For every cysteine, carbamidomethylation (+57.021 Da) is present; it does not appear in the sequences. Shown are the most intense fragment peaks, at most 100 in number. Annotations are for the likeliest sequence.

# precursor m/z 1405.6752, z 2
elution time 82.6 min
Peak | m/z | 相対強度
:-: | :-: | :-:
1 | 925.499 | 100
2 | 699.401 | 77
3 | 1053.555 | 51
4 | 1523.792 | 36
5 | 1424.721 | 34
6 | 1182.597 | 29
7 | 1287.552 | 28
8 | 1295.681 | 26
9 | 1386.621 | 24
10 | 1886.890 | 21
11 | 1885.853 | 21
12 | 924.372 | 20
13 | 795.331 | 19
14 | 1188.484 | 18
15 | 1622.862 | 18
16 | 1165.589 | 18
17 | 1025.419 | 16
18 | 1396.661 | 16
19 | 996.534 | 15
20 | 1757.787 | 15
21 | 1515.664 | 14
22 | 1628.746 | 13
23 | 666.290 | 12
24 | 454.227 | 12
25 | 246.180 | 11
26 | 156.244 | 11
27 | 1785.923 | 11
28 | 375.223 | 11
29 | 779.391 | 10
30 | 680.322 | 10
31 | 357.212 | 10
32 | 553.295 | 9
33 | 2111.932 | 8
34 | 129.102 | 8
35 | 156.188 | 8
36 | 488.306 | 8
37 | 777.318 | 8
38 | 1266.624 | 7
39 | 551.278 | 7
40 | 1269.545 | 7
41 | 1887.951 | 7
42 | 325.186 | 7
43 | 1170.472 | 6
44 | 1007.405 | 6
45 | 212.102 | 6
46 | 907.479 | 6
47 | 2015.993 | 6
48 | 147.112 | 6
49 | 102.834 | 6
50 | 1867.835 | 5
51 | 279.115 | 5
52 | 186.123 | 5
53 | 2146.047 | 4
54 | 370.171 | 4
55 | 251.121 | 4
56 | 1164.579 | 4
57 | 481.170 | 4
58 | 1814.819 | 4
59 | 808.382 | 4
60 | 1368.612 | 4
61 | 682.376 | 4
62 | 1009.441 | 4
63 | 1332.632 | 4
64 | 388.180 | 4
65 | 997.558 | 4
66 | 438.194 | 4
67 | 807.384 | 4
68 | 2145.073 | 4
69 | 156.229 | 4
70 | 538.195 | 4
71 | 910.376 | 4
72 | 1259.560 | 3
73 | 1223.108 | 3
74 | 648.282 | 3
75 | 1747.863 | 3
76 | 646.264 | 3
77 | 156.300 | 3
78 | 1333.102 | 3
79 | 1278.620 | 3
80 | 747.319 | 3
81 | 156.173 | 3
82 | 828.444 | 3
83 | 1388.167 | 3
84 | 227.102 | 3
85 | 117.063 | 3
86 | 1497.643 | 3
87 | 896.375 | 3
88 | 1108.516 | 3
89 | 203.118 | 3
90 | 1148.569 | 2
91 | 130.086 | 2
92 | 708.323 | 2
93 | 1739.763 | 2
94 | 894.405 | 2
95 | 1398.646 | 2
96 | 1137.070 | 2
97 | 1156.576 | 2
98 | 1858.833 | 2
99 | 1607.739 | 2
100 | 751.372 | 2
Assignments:
ion	m/z
y_1+	147.112
y_2+	246.180
y_3+	375.223
y_4+	488.306
y_6+	699.401
y_7+	828.444
y_8+	925.499
y_9+	996.534
y_10+	1053.555
y_11+	1182.597
y_12+	1295.681
y_13+	1424.721
y_14+	1523.792
y_15+	1622.862
y_16+	1785.923
y_20++	1137.070
y_21++	1165.589
y_22++	1223.108
y_23++	1266.624
b_2+	279.115
b_4+	481.170
b_5+	538.195
b_6+	666.290
b_7+	795.331
b_8+	924.372
b_9+	1025.419
b_10+	1188.484
b_11+	1287.552
b_12+	1386.621
b_13+	1515.664
b_14+	1628.746
b_15+	1757.787
b_16+	1814.819
b_17+	1885.853
b_19+	2111.932
y_1-H2O+	129.102
y_1-NH3+	130.086
y_3-H2O+	357.212
y_6-NH3+	682.376
y_8-H2O+	907.479
y_11-H2O+	1164.579
y_21-H2O++	1156.576
b_6-H2O+	648.282
b_7-H2O+	777.318
b_9-H2O+	1007.405
b_10-H2O+	1170.472
b_11-H2O+	1269.545
b_12-H2O+	1368.612
b_13-H2O+	1497.643
b_15-H2O+	1739.763
b_17-H2O+	1867.835
a_2+	251.121
a_8+	896.375
a_11+	1259.560
precursor-H2O++	1396.661
int GK	186.123
int PN	212.102
int PE	227.102
int PNI	325.186
int SDGK	388.180
int PEPN	438.194
int EPNI	454.227
int PEPNI	551.278
int PNIEV	553.295
int PEPNIE	680.322
Top candidate: FMSDGKEETYVVELEGAPEPNIEVK (confidence 0.99)
PTMs: none | Chemical formula: C124H192N28O44S | Precursor error: -0.3 ppm | Explained intensity: 85% | Backbone bonds with an ion: 22 of 24 | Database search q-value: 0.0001 | Observed mass: 2809.336 Da | Order not fixed by the main ion series: F1-M2, P20-N21

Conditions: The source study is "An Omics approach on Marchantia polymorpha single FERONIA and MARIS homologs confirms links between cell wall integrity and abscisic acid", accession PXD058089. Taxon: Marchantia polymorpha. Digested with trypsin. These are HCD spectra acquired on Q Exactive Plus.